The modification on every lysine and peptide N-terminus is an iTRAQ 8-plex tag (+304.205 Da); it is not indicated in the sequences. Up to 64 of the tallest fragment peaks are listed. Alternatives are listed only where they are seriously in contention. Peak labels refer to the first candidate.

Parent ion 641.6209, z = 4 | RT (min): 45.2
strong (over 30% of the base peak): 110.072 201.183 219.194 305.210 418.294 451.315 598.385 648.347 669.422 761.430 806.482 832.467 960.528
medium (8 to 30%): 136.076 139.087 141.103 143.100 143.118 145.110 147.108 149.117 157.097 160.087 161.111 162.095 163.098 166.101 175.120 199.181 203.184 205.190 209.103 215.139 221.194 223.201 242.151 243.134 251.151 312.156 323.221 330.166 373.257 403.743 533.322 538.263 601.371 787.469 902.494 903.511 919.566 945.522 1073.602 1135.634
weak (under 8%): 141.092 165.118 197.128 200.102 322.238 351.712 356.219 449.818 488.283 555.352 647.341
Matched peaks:
y1: 451.32
y2: 598.39
y3: 669.42
y4: 806.48
y4²⁺: 403.74
y5: 919.57
y7: 1135.63
b1: 418.29
b2: 533.32
b3: 648.35
b4: 761.43
b5: 832.47
b6: 903.51
b7: 960.53
b8: 1073.60
internal AAG: 200.10
internal HA: 209.10
internal LE-CO: 215.14
internal AGL: 242.15
internal LE: 243.13
internal LH: 251.15
internal ELS-H2O: 312.16
internal ELS: 330.17
internal LLE: 356.22
Imm-H: 110.07
whole tag: 305.21
Candidates:
1) IDDLAAGLLELSELHAFK (prob. 0.99)
Modifications: only the fixed ones | Molecular formula: C103[13C]14H191N27[15N]2O34 | Error: +1.0 ppm | Explained intensity: 59% | Cleavages seen: 14 of 17 | Observed mass: 2562.454 Da

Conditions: The biological material was derived from Acanthochromis polyacanthus. Conditions of this sample: material: whole brain; time: juvenile, 5 weeks old; extract: protein, tryptic peptides, SCX fractionated; mixed channels: control and elevated CO2 (short-term, long-term, inter-generational) for sensitive and tolerant parental phenotypes. The digestion used trypsin. Measured on Q Exactive HF.